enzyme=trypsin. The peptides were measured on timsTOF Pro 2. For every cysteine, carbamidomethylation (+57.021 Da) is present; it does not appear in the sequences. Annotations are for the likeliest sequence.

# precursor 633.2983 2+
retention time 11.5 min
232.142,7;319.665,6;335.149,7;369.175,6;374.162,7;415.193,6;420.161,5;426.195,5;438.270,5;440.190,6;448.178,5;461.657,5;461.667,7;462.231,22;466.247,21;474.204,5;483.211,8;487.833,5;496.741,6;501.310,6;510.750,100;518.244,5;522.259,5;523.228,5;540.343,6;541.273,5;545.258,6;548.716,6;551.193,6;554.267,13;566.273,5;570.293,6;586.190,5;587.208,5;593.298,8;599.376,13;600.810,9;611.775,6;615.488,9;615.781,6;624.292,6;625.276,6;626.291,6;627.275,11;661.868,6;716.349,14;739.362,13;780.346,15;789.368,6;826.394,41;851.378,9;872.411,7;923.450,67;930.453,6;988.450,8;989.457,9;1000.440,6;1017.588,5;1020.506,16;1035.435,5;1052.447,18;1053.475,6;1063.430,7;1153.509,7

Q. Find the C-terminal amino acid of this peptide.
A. Arginine, written R.

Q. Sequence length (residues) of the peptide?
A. The peptide is 12 residues long.

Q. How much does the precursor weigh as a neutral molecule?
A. Evaluating 2 × (m/z − 1.00728) gives 1264.582 Da.

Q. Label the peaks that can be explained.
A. 232.142 -> y2 +GR, 466.247 -> y4 +PH, 626.291 -> y5 +C, 739.362 -> y6 +L, 826.394 -> y7 +S, 923.450 -> y8 +P, 462.231 -> y8++, 1020.506 -> y9 +P, 510.750 -> y9++, 554.267 -> y10++ +S, 545.258 -> y10-H2O++, 624.292 -> precursor-H2O++, 369.175 -> internal SPPS

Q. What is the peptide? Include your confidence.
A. SASPPSLCPHGR [secure, 99%]

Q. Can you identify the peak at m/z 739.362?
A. m/z 739.362 = y6; the last 6 residues (LCPHGR), charge 1+.